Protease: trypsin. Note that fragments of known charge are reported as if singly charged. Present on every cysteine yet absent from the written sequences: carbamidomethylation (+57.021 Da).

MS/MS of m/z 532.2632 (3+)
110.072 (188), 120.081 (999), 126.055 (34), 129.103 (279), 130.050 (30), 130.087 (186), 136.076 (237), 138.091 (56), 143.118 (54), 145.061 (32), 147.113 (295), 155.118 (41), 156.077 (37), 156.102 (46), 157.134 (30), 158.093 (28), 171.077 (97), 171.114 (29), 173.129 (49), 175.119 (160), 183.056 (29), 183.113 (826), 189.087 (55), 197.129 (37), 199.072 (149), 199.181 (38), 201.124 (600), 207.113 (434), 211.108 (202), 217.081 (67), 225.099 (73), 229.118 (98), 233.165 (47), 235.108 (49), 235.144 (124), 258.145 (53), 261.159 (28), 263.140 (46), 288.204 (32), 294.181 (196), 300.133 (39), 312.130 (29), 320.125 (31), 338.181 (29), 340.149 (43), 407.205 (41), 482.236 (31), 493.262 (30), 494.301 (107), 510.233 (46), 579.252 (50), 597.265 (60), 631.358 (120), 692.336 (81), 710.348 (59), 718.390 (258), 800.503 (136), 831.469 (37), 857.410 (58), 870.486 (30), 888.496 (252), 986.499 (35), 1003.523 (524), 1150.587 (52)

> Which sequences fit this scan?
1. EVESFN[Deamidated]GLSHSIFK [85%]
2. EVESFN[Deamidated]GLSHSLFK [10%]

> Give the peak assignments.
110.072 -> immonium H, 120.081 -> immonium F, 129.103 -> y1-H2O+, 130.087 -> y1-NH3+, 143.118 -> internal GL-CO, 147.113 -> y1+, 171.114 -> internal GL, 189.087 -> internal ES-CO, 199.072 -> internal ES-H2O, 201.124 -> a2+, 207.113 -> internal SF-CO, 211.108 -> b2-H2O+, 217.081 -> internal ES, 225.099 -> internal SH, 229.118 -> b2+, 233.165 -> internal IF-CO, 235.108 -> internal SF, 258.145 -> internal GLS, 261.159 -> internal IF, 294.181 -> y2+, 312.130 -> internal SHS, 320.125 -> internal FN[Deamidated]G, 338.181 -> internal LSH, 340.149 -> b3-H2O+, 493.262 -> y9-H2O++, 494.301 -> y4+, 631.358 -> y5+, 718.390 -> y6+, 831.469 -> y7+, 870.486 -> y8-H2O+, 888.496 -> y8+, 986.499 -> y9-NH3+, 1003.523 -> y9+, 1150.587 -> y10+

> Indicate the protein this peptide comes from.
TEP1-F (LOC118278831, A0A9R0DS59, Spodoptera frugiperda), residues 593 to 606; it is shared, with other genes numbering 2.

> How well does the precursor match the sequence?
Error in ppm: +0.2 (calculated m/z 532.2631).

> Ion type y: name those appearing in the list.
y1, y2, y4, y5, y6, y7, y8, y9 and y10.

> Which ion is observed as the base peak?
The ion observed at m/z 120.081 is immonium F. It represents the immonium ion of phenylalanine.